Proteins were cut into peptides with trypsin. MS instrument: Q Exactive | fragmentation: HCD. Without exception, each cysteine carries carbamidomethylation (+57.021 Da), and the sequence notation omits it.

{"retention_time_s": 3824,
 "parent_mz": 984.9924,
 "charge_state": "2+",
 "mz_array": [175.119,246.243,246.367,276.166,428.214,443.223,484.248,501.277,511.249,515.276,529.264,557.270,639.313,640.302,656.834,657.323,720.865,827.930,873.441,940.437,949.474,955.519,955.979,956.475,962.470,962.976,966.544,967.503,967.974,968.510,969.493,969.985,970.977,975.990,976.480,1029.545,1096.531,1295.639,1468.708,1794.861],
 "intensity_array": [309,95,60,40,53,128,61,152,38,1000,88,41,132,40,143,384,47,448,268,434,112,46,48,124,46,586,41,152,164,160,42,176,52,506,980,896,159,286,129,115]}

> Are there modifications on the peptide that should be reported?
None.

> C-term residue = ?
R, that is, arginine.

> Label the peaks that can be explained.
| m/z | ion |
|---|---|
| 175.119 | y1 |
| 276.166 | y2 |
| 428.214 | b4 |
| 484.248 | y4-NH3 |
| 501.277 | y4 |
| 511.249 | b5-H2O |
| 515.276 | y9^2 |
| 529.264 | b5 |
| 639.313 | b6-H2O |
| 656.834 | y12^2 |
| 657.323 | b6 |
| 720.865 | y13^2 |
| 827.930 | y15^2 |
| 873.441 | y8 |
| 940.437 | b9 |
| 956.475 | y17^2 |
| 975.990 | prec-H2O^2 |
| 976.480 | prec-NH3^2 |
| 1029.545 | y9 |
| 1096.531 | b10 |
| 1295.639 | y12-NH3 |
| 1468.708 | b14 |
| 1794.861 | b17 |

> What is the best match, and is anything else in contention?
GQELTQPADRPTSSPQTR (confidence 99%)

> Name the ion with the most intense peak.
For m/z 515.276, the assignment is y9^2: the last 9 residues (RPTSSPQTR), charge 2+.

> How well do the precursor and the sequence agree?
We calculate m/z 984.9903, so the error is +2.1 ppm.

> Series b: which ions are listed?
b4, b5, b6, b9, b10, b14 and b17.